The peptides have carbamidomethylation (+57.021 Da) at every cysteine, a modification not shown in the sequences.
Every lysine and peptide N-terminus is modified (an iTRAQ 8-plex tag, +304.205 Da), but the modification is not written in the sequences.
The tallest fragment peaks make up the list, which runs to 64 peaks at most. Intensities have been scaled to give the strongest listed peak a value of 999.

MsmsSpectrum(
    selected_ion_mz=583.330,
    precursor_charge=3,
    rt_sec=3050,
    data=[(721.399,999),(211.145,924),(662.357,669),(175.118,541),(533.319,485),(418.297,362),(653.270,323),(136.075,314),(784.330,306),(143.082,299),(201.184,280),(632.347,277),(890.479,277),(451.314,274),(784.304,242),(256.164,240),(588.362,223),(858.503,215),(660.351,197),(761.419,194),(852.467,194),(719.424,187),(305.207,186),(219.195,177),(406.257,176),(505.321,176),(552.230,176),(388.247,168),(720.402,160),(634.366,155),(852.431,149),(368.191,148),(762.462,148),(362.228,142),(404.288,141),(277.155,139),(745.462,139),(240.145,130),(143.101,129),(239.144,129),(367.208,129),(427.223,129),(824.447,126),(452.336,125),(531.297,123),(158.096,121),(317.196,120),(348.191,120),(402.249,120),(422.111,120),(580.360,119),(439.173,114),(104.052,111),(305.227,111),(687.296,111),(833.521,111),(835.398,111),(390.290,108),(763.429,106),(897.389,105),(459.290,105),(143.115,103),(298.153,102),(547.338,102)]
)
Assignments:
- 175.118: y1 +R
- 402.249: y3 +NL
- 531.297: y4 +E
- 632.347: y5 +T
- 858.503: y7 +LL
- 418.297: b1 +L
- 533.319: b2 +D
- 662.357: b3 +E
- 890.479: b5 +VE
- 158.096: y1-NH3
- 505.321: a2
- 634.366: a3
Peptide: LDEVELLTENLR (near certain)
Modified residues: only the fixed ones; Calculated mass: 1746.9670 Da; Share of listed intensity explained: 26%; Backbone bonds with an ion: 8 of 11; Source protein: Rabenosyn, RAB effector (RBSN, A0ABI7WR00); Species: Felis catus; Measured neutral mass: 1746.968 Da; Order taken from the database: V4-E5, N10-L11

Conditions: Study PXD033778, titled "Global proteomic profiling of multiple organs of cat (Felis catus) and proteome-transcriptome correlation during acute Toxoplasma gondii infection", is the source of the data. The sample derives from Felis catus. Sample details: time: 7 days post-infection. Protein cleavage by trypsin. What were the spectra measured on? TripleTOF 5600.